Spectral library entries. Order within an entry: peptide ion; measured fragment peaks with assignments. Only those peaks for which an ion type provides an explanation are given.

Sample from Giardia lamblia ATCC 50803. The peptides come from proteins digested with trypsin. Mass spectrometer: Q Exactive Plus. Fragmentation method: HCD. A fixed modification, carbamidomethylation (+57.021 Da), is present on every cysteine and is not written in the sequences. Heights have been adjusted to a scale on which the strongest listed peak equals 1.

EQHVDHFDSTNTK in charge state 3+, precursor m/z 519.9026
110.072 / 0.98 immonium H
120.081 / 0.82 immonium F
129.102 / 1.00 y1-H2O
130.086 / 0.35 y1-NH3
147.113 / 0.59 y1
240.098 / 0.27 b2-H2O
377.157 / 0.28 b3-H2O
434.199 / 0.21 y11+++
495.707 / 0.25 b8-H2O++
513.900 / 0.54 precursor-H2O+++
550.284 / 0.38 y5
582.270 / 0.23 y10++
591.251 / 0.22 b5-H2O
650.799 / 0.41 y11++
665.311 / 0.90 y6
812.378 / 0.31 y7
Confidence in the match: 99%

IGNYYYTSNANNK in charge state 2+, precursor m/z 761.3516
129.102 / 0.28 y1-H2O
136.076 / 0.40 immonium Y
171.113 / 0.23 b2
172.071 / 0.12 int. GN
250.118 / 0.29 int. NY-CO
261.156 / 0.14 y2
278.114 / 0.11 int. NY
285.155 / 0.77 b3
299.139 / 0.12 int. YY-CO
327.134 / 0.11 int. YY
335.134 / 0.29 int. GNY
375.199 / 0.21 y3
420.224 / 0.40 a4
441.176 / 0.12 int. NYY
446.235 / 0.18 y4
448.220 / 0.22 b4
498.198 / 0.08 int. GNYY
560.278 / 0.14 y5
611.282 / 0.07 b5
647.310 / 0.39 y6
731.333 / 0.08 y7-NH3
748.358 / 0.68 y7
894.402 / 0.13 y8-NH3
911.421 / 1.00 y8
1057.461 / 0.08 y9-NH3
1074.484 / 0.77 y9
1237.552 / 0.18 y10
1408.613 / 0.12 y12
Confidence in the match: 99%

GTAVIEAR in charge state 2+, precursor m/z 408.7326
72.081 / 0.75 immonium V
74.061 / 0.11 immonium T
86.097 / 0.91 immonium L/I
131.082 / 0.38 a2
141.066 / 0.27 b2-H2O
143.118 / 0.50 int. AV-CO
159.076 / 0.30 b2
171.113 / 0.26 int. AV
173.092 / 0.05 int. TA
175.119 / 0.20 y1
212.103 / 0.62 b3-H2O
229.130 / 0.06 y2-NH3
230.113 / 0.23 b3
244.645 / 0.13 y4++
246.156 / 0.45 y2
301.187 / 0.11 a4
329.182 / 0.05 b4
375.199 / 0.40 y3
399.727 / 0.06 precursor-H2O++
488.283 / 1.00 y4
587.351 / 0.39 y5
658.388 / 0.40 y6
Confidence in the match: 99%

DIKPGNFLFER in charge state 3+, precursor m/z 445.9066
102.055 / 0.14 immonium E
120.081 / 1.00 immonium F
175.119 / 0.34 y1
201.123 / 0.41 a2
229.118 / 0.15 b2
304.160 / 0.10 y2
451.230 / 0.76 y3
564.315 / 0.22 y4
625.332 / 0.11 b6
Confidence in the match: 99%